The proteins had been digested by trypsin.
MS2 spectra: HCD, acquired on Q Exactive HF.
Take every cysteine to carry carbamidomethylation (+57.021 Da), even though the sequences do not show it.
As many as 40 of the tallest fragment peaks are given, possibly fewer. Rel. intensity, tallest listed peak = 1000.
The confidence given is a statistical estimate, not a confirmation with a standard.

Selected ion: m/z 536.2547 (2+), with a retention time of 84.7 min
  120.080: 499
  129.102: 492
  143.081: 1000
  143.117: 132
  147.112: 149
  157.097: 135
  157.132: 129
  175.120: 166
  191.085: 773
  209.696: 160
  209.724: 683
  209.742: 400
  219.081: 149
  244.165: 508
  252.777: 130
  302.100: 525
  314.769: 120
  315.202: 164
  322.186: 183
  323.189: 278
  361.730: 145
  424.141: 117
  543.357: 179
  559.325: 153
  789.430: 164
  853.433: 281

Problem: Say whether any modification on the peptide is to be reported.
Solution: Yep: oxidation on M4.

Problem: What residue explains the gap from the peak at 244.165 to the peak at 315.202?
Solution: The observed gap, 71.037, agrees with the residue mass of alanine (A), 71.037.

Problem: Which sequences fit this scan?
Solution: SMFM[+15.9949]MLAPK
ID confidence: 95%

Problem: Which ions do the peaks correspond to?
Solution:
120.08: F immonium
129.10: y1-H2O
147.11: y1
191.09: a2
219.08: b2
244.17: y2
315.20: y3
559.33: y5
789.43: y7-CH4SO
853.43: y7